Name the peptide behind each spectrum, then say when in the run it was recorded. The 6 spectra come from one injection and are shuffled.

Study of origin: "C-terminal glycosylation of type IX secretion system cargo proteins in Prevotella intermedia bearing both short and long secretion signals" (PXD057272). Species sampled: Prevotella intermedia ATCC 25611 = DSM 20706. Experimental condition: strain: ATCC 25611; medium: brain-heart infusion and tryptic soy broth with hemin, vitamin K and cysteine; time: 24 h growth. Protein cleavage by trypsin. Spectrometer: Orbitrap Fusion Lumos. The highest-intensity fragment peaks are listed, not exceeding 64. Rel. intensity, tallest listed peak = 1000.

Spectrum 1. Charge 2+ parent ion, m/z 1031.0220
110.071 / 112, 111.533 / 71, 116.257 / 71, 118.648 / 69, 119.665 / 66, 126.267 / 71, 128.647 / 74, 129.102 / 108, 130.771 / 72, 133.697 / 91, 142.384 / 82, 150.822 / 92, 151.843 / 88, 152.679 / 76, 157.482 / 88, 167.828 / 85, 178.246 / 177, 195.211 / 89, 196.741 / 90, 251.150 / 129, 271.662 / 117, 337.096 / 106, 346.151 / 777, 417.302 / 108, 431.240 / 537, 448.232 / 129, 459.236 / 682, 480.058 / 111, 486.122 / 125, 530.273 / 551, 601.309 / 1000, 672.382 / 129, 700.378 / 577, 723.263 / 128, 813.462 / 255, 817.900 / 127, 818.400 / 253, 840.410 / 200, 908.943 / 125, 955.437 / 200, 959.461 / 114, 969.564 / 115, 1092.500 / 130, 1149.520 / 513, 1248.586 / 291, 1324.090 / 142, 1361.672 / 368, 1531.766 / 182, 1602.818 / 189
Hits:
- (-17.03)-QPHLAAVLVGHDGGSETYVK: confident
Marked peaks: imm(H) (110.071) | y1-H2O (129.102) | int HL (251.150) | b3 (346.151) | a4 (431.240) | b4 (459.236) | b5 (530.273) | b6 (601.309) | a7 (672.382) | b7 (700.378) | b8 (813.462) | b17-H2O 2+ (817.900) | b17-NH3 2+ (818.400) | y8 (840.410) | y9 (955.437) | y10 (1092.500) | y11 (1149.520) | y12 (1248.586) | y13 (1361.672) | y15 (1531.766) | y16 (1602.818)
Elution time: 39.0 minutes

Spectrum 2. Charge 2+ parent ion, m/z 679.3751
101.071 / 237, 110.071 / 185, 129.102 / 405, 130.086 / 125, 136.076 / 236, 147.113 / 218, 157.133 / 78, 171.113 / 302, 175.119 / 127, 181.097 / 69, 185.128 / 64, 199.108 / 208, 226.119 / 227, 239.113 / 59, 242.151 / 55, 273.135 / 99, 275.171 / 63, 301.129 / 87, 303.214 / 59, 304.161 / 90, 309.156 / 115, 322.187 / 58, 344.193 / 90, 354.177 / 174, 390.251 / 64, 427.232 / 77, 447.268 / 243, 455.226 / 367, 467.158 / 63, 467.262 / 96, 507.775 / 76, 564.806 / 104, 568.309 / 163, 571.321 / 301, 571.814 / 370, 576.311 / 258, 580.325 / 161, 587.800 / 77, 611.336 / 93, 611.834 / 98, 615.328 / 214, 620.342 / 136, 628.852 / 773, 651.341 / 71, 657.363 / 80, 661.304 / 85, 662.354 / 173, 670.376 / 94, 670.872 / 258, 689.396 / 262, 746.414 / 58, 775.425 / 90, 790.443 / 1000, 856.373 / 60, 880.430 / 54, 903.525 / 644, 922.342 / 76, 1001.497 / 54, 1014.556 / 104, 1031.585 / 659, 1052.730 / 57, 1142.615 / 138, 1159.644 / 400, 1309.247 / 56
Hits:
- TPQQITLEGSRK: confident
Marked peaks: imm(Q) (101.071) | y1-H2O (129.102) | y1-NH3 (130.086) | y1 (147.113) | a2 (171.113) | b2-H2O (181.097) | b2 (199.108) | int PQ (226.119) | int QI (242.151) | y2 (303.214) | b3-H2O (309.156) | int PQQ (354.177) | y3 (390.251) | a4 (427.232) | y4 (447.268) | b4 (455.226) | int PQQI (467.262) | b5 (568.309) | y10-H2O 2+ (571.321) | y10-NH3 2+ (571.814) | y5 (576.311) | y10 2+ (580.325) | y11-NH3 2+ (620.342) | y11 2+ (628.852) | b6-H2O (651.341) | p-H2O 2+ (670.376) | y6 (689.396) | y7 (790.443) | y8 (903.525) | y9-NH3 (1014.556) | y9 (1031.585) | y10-NH3 (1142.615) | y10 (1159.644)
Elution time: 22.9 minutes

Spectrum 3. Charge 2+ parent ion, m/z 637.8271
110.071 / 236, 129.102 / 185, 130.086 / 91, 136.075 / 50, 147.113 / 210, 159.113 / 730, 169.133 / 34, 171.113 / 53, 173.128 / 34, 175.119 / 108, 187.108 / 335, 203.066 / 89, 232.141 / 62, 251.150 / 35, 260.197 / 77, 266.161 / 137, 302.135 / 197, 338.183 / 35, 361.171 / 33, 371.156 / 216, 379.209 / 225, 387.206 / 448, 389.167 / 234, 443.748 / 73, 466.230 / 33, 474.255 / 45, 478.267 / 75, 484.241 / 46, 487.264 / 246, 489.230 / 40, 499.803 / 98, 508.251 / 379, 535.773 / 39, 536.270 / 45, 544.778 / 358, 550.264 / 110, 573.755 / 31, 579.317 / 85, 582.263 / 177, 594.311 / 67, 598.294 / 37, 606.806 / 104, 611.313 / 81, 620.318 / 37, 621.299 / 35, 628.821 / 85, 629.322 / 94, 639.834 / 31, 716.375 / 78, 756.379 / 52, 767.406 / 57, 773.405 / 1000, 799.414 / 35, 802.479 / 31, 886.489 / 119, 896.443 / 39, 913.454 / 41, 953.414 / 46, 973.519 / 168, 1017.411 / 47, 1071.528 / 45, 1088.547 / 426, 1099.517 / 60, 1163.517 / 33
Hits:
- SVDSIHKEFGR: confident
Marked peaks: imm(H) (110.071) | a2 (159.113) | y1 (175.119) | b2 (187.108) | int DS (203.066) | y2 (232.141) | int IH (251.150) | int HK (266.161) | b3 (302.135) | int SIH (338.183) | a4 (361.171) | b4-H2O (371.156) | y3 (379.209) | y6 2+ (387.206) | b4 (389.167) | y7 2+ (443.748) | b5-H2O (484.241) | y8 2+ (487.264) | y4 (508.251) | y9-H2O 2+ (535.773) | y9-H2O 2+ M+1 (536.270) | y9 2+ (544.778) | y10 2+ (594.311) | b6-H2O (621.299) | p-H2O 2+ (628.821) | p-H2O 2+ M+1 (629.322) | y6-NH3 (756.379) | b7 (767.406) | y6 (773.405) | y7 (886.489) | b8 (896.443) | y8 (973.519) | y9-NH3 (1071.528) | y9 (1088.547)
Elution time: 23.0 minutes

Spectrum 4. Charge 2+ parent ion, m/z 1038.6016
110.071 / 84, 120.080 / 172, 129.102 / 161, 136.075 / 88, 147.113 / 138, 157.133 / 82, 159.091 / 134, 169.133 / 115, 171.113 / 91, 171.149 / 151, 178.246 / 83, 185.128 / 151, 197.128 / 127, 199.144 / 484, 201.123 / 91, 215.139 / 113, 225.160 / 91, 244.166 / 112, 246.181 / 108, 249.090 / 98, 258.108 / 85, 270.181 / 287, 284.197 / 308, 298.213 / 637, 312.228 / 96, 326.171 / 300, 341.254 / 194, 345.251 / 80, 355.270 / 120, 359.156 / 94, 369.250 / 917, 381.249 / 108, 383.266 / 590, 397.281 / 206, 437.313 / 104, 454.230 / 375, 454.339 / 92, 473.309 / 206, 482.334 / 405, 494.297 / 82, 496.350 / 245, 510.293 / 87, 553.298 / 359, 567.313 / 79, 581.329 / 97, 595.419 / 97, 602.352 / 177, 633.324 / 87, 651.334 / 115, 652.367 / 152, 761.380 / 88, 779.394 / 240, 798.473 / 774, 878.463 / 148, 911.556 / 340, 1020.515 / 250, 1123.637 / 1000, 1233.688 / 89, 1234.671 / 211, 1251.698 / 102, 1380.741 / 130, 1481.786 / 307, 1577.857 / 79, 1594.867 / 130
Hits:
- VVVAILTEQPDLPVEQVVK: confident
Marked peaks: y1-H2O (129.102) | y1 (147.113) | int AI-CO (157.133) | int PV-CO (169.133) | int VA (171.113) | a2 (171.149) | int AI (185.128) | int PV (197.128) | b2 (199.144) | int LT (215.139) | y2 (246.181) | int EQ (258.108) | int VVA (270.181) | int VAI (284.197) | b3 (298.213) | int PDL (326.171) | a4 (341.254) | y3 (345.251) | int TEQ (359.156) | b4 (369.250) | int VVAI (383.266) | int VAIL (397.281) | int QPDL (454.230) | a5 (454.339) | y4 (473.309) | b5 (482.334) | int PVEQV (553.298) | b6 (595.419) | y5 (602.352) | int PDLPVE (651.334) | int PVEQVV (652.367) | y7 (798.473) | y8 (911.556) | y10 (1123.637) | y11-H2O (1233.688) | y11-NH3 (1234.671) | y11 (1251.698) | y12 (1380.741) | y13 (1481.786) | y14-NH3 (1577.857) | y14 (1594.867)
Elution time: 51.0 minutes

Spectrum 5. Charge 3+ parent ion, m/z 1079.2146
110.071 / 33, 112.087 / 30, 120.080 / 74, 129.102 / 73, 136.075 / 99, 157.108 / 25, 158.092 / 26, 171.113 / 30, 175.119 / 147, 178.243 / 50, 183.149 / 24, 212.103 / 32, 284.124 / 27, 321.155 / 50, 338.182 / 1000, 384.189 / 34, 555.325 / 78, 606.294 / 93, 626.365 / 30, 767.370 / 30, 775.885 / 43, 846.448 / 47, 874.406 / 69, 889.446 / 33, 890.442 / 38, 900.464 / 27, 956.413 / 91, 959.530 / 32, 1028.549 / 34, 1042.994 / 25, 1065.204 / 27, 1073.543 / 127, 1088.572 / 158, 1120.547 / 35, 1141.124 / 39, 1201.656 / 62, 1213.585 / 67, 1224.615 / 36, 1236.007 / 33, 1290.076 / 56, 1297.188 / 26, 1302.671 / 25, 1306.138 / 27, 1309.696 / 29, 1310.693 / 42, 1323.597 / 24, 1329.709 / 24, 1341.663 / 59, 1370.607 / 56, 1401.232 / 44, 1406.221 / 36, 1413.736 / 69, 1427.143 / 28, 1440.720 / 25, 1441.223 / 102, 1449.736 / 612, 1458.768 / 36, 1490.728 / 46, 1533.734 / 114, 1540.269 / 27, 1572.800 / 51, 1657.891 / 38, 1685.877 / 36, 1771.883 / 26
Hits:
- RVGLEAYGLEIQENIPIEVRPNEYDYR: confident
Marked peaks: imm(R-NH3) (112.087) | b2-NH3 2+ (120.080) | imm(Y) (136.075) | y1-H2O (157.108) | y1-NH3 (158.092) | int GL (171.113) | y1 (175.119) | int PN (212.103) | y2-NH3 (321.155) | y2 (338.182) | b5 (555.325) | y9 2+ (606.294) | b6 (626.365) | y12-NH3 2+ (767.370) | y12 2+ (775.885) | b8 (846.448) | y14 2+ (889.446) | y7 (956.413) | b9 (959.530) | p-NH3 3+ (1073.543) | b10 (1088.572) | b11 (1201.656) | b23 2+ (1310.693) | y10-NH3 (1323.597) | b12 (1329.709) | b25-NH3 2+ (1441.223) | b25 2+ (1449.736) | b13 (1458.768) | y25 2+ (1490.728) | y12-NH3 (1533.734) | y26 2+ (1540.269) | b14 (1572.800) | a15 (1657.891) | b15 (1685.877)
Elution time: 46.6 minutes

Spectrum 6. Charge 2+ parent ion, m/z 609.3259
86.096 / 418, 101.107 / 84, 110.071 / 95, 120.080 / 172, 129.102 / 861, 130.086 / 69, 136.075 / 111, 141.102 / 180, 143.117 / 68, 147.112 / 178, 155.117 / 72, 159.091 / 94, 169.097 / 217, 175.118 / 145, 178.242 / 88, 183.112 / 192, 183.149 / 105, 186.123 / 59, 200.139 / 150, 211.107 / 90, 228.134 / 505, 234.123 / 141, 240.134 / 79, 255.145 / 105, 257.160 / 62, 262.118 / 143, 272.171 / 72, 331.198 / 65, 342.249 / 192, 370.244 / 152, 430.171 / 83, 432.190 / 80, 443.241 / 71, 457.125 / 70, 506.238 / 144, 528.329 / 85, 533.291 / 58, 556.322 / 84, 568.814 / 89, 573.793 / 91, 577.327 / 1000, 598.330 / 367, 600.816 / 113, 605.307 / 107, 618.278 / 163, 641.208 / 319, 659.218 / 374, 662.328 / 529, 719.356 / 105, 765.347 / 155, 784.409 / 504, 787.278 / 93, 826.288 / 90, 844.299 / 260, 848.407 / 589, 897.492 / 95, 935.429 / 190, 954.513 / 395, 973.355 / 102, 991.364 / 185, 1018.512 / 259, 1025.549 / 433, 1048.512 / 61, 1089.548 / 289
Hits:
- KAGLWGVSM(+15.99)PR: confident
Marked peaks: imm(L/I) (86.096) | a1 (101.107) | imm(W) (159.091) | y1 (175.118) | b2-NH3 (183.112) | b2 (200.139) | b3-NH3 (240.134) | y2-NH3 (255.145) | b3 (257.160) | y2 (272.171) | a4 (342.249) | b4 (370.244) | y4 (506.238) | a5 (528.329) | b5 (556.322) | p-CH4SO 2+ (577.327) | y6-CH4SO (598.330) | p-NH3 2+ (600.816) | y5 (605.307) | y6 (662.328) | y7-CH4SO (784.409) | y7 (848.407) | y8-CH4SO (897.492) | y9-CH4SO (954.513) | y9 (1018.512) | y10-CH4SO (1025.549) | y10 (1089.548)
Elution time: 27.4 minutes